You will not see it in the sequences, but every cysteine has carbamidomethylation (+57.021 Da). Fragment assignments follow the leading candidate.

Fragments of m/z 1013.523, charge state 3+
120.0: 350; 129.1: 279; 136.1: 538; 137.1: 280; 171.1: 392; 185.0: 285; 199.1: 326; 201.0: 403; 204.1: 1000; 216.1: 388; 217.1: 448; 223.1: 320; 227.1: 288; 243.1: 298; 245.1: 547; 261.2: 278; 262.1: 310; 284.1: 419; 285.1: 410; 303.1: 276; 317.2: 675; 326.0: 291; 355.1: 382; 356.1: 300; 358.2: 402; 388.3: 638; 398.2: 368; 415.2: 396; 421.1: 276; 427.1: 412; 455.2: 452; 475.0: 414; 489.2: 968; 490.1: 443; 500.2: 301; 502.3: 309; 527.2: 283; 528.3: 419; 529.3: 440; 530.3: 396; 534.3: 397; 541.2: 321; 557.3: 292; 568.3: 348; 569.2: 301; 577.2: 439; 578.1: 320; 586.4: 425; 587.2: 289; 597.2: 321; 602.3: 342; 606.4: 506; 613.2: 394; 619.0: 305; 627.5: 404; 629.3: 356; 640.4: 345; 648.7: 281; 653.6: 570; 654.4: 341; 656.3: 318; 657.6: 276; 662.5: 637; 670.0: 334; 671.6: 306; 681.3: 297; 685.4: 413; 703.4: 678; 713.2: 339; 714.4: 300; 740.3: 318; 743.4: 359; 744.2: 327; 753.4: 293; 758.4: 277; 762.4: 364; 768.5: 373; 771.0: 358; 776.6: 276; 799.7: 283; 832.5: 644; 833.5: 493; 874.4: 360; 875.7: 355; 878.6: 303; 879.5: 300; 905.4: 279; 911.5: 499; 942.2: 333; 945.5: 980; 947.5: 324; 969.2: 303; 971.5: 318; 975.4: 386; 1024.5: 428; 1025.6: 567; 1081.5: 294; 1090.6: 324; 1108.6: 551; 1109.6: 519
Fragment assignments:
  204.1 y2
  945.5 y9
  489.2 y5
  703.4 y7
  317.2 y3
  832.5 y8
  388.3 y4
  1108.6 y10
  136.1 immonium Y
  911.5 b8
  455.2 b4
  1024.5 b9
  398.2 b3
  120.0 immonium F
  568.3 b5
  602.3 y6
  243.1 b2-H2O
  681.3 b6
  129.1 y1-H2O
  261.2 b2
Peptide: LFHGILDDLETSLSQSSSYLETLTALGK
Estimated confidence: 0.99
Runners-up: none
Elemental formula: C135H216N32O47 | Monoisotopic mass: 3037.5496 Da | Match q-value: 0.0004 | Observed mass: 3037.547 Da | Residues the ladder does not order: L1-F2, E10-S18, G27-K28

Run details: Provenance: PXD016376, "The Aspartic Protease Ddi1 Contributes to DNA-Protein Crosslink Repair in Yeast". Sample origin: Saccharomyces cerevisiae. Experimental condition: material: chromatin fraction. The peptides come from proteins digested with trypsin. Data were collected with HCD fragmentation on Orbitrap Fusion. Fragments were measured at unit resolution, so match them within 0.5 m/z.